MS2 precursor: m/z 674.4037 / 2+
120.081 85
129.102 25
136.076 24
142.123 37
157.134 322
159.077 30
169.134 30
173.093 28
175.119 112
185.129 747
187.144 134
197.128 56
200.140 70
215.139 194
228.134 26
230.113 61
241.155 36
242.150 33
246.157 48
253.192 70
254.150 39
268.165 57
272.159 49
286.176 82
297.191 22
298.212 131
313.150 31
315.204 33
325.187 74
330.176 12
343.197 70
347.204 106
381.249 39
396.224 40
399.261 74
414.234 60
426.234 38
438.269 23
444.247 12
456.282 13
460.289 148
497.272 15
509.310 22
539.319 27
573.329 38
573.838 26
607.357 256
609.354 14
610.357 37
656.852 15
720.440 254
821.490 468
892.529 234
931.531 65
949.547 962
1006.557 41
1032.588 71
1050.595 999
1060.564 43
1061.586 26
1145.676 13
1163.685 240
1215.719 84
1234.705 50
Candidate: LALTGATLFLTAR
Match probability: 99%
Not ruled out: none
PTMs: none
Mass error: +0.5 ppm
Explained peaks:
1050.595,y10
949.547,y9
185.129,b2
821.490,y7
157.134,a2
607.357,y5
720.440,y6
1163.685,y11
892.529,y8
215.139,int. LT
460.289,y4
187.144,int. LT-CO
298.212,b3
175.119,y1
347.204,y3
120.081,imm F
286.176,int. ALT
399.261,b4
1032.588,y10-H2O
343.197,int. ALTG
931.531,y9-H2O
230.113,int. TGA
268.165,int. ALT-H2O
197.128,int. LT-H2O
272.159,int. LTG
246.157,y2
254.150,int. LTG-H2O
381.249,b4-H2O
610.357,b7-H2O
159.077,int. TG
173.093,int. AT
438.269,b5-H2O
509.310,b6-H2O
609.354,y12-NH3^2
1145.676,y11-H2O
456.282,b5
330.176,y3-NH3

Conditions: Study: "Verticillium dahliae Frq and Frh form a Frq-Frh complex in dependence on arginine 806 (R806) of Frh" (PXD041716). Species sampled: Verticillium dahliae JR2. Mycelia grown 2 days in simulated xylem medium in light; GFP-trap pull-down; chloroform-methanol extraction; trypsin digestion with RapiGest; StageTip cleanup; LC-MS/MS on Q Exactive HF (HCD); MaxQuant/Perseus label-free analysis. Conditions of this sample: strain: JR2; material: mycelium; medium: simulated xylem medium; time: 2 days; extract: GFP pull-down eluate. Proteolytic enzyme: trypsin. MS instrument: Q Exactive HF. Charge deconvolution was applied to those fragments whose charge was readable.